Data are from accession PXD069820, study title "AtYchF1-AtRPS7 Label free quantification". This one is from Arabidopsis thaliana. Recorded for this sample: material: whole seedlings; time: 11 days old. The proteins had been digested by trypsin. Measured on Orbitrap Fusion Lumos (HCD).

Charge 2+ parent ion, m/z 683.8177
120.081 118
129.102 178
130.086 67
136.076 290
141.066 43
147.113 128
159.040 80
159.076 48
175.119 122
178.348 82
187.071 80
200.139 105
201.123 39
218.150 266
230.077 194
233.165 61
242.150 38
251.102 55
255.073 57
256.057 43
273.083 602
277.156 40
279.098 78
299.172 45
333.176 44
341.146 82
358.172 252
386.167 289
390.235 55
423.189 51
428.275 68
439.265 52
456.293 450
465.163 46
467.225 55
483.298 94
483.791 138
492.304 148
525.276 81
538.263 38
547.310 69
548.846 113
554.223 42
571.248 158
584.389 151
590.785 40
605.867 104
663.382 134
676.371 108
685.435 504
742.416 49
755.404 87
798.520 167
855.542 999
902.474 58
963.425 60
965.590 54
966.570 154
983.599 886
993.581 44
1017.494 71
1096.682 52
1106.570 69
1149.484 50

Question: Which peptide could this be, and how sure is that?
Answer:
1. ADYDFAHTLDAK (near certain)

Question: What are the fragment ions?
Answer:
- 136.076: immonium Y
- 218.150: y2
- 129.102: y1-H2O
- 147.113: y1
- 120.081: immonium F
- 200.139: y2-H2O
- 755.404: y7
- 187.071: b2
- 1017.494: y9
- 547.310: y5
- 130.086: y1-NH3
- 902.474: y8
- 1149.484: b10
- 159.076: a2
- 465.163: b4
- 333.176: y3
- 590.785: y10^2
- 201.123: y2-NH3

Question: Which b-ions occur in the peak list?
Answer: b2, b4 and b10.